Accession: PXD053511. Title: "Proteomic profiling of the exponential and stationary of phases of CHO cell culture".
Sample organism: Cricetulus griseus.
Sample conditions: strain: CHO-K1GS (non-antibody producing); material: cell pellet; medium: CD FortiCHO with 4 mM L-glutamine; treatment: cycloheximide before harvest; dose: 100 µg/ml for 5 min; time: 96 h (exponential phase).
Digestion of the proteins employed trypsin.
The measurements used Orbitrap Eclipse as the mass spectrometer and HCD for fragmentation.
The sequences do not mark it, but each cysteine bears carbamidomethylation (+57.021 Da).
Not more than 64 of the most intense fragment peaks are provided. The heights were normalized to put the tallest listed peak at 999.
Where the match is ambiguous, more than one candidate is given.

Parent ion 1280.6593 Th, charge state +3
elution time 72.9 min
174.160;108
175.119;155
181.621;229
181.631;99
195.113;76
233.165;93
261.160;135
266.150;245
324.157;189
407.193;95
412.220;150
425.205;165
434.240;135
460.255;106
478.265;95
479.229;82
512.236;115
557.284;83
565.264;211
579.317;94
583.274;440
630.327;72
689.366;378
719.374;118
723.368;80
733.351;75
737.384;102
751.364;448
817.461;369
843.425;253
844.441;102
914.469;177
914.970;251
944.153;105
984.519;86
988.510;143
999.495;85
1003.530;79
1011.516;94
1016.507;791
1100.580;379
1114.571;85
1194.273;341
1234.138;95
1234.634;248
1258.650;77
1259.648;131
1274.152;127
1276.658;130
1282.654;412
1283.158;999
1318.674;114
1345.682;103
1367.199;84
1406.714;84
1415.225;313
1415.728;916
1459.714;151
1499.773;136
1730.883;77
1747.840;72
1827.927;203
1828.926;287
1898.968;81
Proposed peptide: IFPPETSAPAPPAPPPSVTSAPTAVNSSAPADKPLSNMK
Conf.: good, 90%
Formula: C171H271N43O55S
Matched intensity: 66%
Measured neutral mass: 3838.956 Da
Stretches of unproven order: I1-F2, P3-A8, P9-A10, P11-A13, P15-S20, T23-V25, S28-A29, A31-D32, P34-L35, S36-K39
What each peak is: {"233.165": "a2", "261.160": "b2", "266.150": "int(PAP)", "324.157": "int(PPE)", "412.220": "int(PADK)", "425.205": "int(PPET)", "434.240": "int(PAPPA)", "460.255": "int(PPAPP)", "478.265": "int(PPPSV)", "479.229": "y4", "512.236": "int(PPETS)", "579.317": "int(PPPSVT)", "583.274": "int(PPETSA)", "689.366": "y6", "817.461": "y7", "843.425": "b8", "914.469": "y18(2+)", "914.970": "y18(2+) M+1", "1003.530": "y9", "1011.516": "b10", "1100.580": "y10", "1234.138": "y25(2+)", "1234.634": "y25(2+) M+1", "1258.650": "y12", "1274.152": "y26-17(2+)", "1276.658": "b13", "1282.654": "y26(2+)", "1283.158": "y26(2+) M+1", "1345.682": "y13", "1406.714": "y29-17(2+)", "1415.225": "y29(2+)", "1415.728": "y29(2+) M+1", "1459.714": "y14", "1730.883": "y17", "1827.927": "y18", "1828.926": "y18 M+1", "1898.968": "y19"}